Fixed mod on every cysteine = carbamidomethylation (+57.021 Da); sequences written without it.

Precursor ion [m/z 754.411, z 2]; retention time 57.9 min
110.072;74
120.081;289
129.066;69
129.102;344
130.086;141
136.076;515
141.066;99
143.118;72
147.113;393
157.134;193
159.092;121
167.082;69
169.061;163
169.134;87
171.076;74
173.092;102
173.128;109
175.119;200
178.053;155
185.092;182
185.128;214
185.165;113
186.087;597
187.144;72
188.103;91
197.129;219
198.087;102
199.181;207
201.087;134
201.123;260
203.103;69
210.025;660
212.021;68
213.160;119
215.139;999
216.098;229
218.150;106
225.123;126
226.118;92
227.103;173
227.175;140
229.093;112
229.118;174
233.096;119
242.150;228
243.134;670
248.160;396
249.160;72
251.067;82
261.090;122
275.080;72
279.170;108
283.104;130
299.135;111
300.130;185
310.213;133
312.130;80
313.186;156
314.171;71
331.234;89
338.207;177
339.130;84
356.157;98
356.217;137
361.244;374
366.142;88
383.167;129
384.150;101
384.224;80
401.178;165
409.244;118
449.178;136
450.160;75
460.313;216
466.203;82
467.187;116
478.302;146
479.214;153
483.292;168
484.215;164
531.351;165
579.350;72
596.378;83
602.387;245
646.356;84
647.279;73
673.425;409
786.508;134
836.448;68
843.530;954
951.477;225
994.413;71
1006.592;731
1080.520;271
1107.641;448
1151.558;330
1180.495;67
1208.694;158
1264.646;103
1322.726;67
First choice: ANNTTYGLAAAVITK, 99%
Formula: C66H110N18O22; Monoisotopic mass: 1506.8042 Da; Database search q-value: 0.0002; Protein match: Aldehyde dehydrogenase domain-containing protein (PLOB_00020019, A0ABN8RKQ5)
What each peak is: 147.113 -> y1, 248.160 -> y2, 361.244 -> y3, 460.313 -> y4, 531.351 -> y5, 602.387 -> y6, 673.425 -> y7, 786.508 -> y8, 843.530 -> y9, 1006.592 -> y10, 1107.641 -> y11, 1208.694 -> y12, 1322.726 -> y13, 186.087 -> b2, 300.130 -> b3, 401.178 -> b4, 129.102 -> y1-H2O, 130.086 -> y1-NH3, 169.061 -> b2-NH3, 283.104 -> b3-NH3, 383.167 -> b4-H2O, 384.150 -> b4-NH3, 484.215 -> b5-H2O, 647.279 -> b6-H2O, 242.150 -> int. GLA, 313.186 -> int. GLAA, 136.076 -> immonium Y

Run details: Organism: Porites lobata. Recorded for this sample: material: coral fragment; extract: host S9 post-mitochondrial protein fraction, tryptic digest. Peptides were produced with trypsin as the protease. Acquisition: HCD on Q Exactive.